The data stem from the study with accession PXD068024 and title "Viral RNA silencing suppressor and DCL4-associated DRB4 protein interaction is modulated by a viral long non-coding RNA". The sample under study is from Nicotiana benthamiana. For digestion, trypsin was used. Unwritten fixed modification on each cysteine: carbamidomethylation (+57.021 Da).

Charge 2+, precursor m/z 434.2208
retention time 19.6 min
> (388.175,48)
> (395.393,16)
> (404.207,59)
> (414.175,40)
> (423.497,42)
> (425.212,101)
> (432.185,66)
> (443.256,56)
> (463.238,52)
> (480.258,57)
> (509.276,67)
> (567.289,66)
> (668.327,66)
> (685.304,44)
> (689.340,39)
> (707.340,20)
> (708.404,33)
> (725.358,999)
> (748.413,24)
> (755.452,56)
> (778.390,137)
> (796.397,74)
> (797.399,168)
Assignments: 388.175 is b5 | 425.212 is precursor-18^2 | 432.185 is int(GTSW) | 463.238 is y3-17 | 480.258 is y3 | 567.289 is y4 | 668.327 is y5 | 707.340 is y6-18 | 725.358 is y6 | 778.390 is y7-18 | 796.397 is y7
Proposed peptide: AAGTSWFK [near certain]
Chemical formula: C41H58N10O11 | Mass error: -1.8 ppm | Cleavages seen: 5 of 7 | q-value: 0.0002 | Measured neutral mass: 866.427 Da | Order not fixed by the main ion series: W6-K8